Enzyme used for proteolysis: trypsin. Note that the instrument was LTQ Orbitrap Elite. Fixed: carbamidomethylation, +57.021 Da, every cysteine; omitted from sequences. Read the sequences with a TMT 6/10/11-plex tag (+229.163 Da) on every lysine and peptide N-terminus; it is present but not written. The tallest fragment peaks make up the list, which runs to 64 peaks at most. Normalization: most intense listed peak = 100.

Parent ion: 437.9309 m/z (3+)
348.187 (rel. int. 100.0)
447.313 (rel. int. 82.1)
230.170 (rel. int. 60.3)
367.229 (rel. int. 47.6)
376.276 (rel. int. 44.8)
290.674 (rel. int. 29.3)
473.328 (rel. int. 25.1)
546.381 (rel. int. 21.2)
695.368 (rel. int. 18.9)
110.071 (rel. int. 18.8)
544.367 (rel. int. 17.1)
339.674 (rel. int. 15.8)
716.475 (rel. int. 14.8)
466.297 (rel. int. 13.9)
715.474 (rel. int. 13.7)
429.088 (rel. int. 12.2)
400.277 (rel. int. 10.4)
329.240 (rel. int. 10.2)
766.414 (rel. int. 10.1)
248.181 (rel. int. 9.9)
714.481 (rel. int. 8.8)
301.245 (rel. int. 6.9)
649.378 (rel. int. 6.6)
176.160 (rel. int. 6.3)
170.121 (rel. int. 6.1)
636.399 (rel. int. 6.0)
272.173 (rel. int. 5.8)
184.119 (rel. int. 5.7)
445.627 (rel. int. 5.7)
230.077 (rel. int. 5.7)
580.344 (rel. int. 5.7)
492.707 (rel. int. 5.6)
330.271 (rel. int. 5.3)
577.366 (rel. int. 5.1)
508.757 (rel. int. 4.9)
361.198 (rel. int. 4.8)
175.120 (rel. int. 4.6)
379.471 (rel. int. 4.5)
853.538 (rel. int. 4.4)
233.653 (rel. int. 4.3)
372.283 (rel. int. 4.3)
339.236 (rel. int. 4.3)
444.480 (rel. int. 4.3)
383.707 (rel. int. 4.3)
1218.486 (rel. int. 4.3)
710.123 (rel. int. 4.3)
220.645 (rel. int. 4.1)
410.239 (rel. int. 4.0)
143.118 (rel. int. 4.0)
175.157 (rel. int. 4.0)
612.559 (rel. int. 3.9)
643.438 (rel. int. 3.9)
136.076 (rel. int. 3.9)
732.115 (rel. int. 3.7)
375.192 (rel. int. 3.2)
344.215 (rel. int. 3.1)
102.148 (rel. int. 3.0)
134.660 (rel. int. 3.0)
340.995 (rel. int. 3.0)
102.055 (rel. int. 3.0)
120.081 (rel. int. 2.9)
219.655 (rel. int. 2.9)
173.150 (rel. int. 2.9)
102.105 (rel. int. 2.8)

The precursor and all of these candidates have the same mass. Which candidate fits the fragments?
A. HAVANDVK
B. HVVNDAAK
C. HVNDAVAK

Best fit: C

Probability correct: 0.99
Assignments:
110.071 → imm H
184.119 → b1++
230.077 → internal ND
230.170 → cleaved tag
233.653 → b2++
290.674 → b3++
339.236 → a1
339.674 → b4-NH3++
348.187 → b4++
367.229 → b1
375.192 → b5-NH3++
376.276 → y1
383.707 → b5++
447.313 → y2
466.297 → b2
546.381 → y3
580.344 → b3
695.368 → b4